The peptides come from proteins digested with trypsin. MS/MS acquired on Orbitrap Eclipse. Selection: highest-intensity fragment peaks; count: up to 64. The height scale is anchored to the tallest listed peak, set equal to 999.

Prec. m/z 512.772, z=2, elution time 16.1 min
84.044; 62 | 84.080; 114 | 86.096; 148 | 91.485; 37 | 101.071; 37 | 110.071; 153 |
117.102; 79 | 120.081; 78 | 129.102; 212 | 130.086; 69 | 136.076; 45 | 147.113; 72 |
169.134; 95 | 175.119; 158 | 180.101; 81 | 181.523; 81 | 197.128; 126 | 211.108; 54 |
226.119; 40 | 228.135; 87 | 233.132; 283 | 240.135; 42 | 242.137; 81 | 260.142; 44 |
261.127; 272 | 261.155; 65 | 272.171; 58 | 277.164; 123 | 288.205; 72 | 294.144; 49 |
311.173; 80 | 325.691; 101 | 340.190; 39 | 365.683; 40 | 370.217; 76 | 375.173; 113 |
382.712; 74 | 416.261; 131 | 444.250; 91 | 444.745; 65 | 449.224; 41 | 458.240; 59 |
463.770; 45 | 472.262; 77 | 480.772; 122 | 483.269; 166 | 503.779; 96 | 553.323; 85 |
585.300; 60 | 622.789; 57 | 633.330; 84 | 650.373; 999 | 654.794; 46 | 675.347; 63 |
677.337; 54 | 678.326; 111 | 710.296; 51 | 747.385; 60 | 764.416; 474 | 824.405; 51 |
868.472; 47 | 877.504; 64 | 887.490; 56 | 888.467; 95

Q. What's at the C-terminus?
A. Arginine (R).

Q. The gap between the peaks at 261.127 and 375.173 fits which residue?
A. The separation is 114.046, consistent with asparagine (N) at residue mass 114.043.

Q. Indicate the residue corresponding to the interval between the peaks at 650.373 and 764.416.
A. For a gap of 114.043, the match is asparagine (N), with residue mass 114.043.

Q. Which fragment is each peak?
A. Imm-Q-NH3 84.044, Imm-L/I 86.096, Imm-Q 101.071, Imm-H 110.071, y1 175.119, b2-CH4SO 197.128, int LN 228.135, a2 233.132, b2 261.127, y4^2 277.164, y2 288.205, b3-CH4SO 311.173, y5^2 325.691, b3 375.173, y6^2 382.712, y3 416.261, precursor-CH4SO^2 480.772, y4 553.323, y5 650.373, y6-NH3 747.385, y6 764.416, y7 877.504

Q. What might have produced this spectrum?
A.
  M(+15.99)LNPHQLR (99%)

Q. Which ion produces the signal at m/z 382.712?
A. It is y6^2 at m/z 382.712: the last 6 residues (NPHQLR), charge 2+.